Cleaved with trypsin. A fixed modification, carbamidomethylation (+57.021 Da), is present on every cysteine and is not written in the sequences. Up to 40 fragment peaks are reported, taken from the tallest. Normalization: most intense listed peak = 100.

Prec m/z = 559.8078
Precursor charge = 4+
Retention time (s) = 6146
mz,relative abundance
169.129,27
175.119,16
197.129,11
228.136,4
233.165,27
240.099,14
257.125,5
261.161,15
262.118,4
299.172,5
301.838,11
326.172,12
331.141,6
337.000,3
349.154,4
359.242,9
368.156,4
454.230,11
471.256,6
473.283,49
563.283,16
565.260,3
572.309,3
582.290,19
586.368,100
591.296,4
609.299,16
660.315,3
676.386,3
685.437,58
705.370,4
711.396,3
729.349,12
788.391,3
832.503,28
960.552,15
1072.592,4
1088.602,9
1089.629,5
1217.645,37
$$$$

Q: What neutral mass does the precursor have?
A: It comes to 2235.202 Da, via (m/z − 1.00728) × 4.

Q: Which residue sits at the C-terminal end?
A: Arginine, written R.

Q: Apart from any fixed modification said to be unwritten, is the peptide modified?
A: No reportable modification.

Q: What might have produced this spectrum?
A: LFFNSLTPVEQQFVINAIR
Match confidence: 0.99

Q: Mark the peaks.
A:
175.119,y(1)
197.129,int PV
228.136,int IN
233.165,a(2)
257.125,int QQ
261.161,b(2)
262.118,int FN
299.172,int INA
326.172,int PVE
359.242,y(3)
454.230,int PVEQ
473.283,y(4)
582.290,int PVEQQ
586.368,y(5)
591.296,b(5)-H2O
609.299,b(5)
685.437,y(6)
705.370,b(6)-NH3
832.503,y(7)
960.552,y(8)
1088.602,y(9)
1217.645,y(10)

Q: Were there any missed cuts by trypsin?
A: No, none.

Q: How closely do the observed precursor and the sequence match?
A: m/z calculated: 559.8086. Resulting error: -1.4 ppm.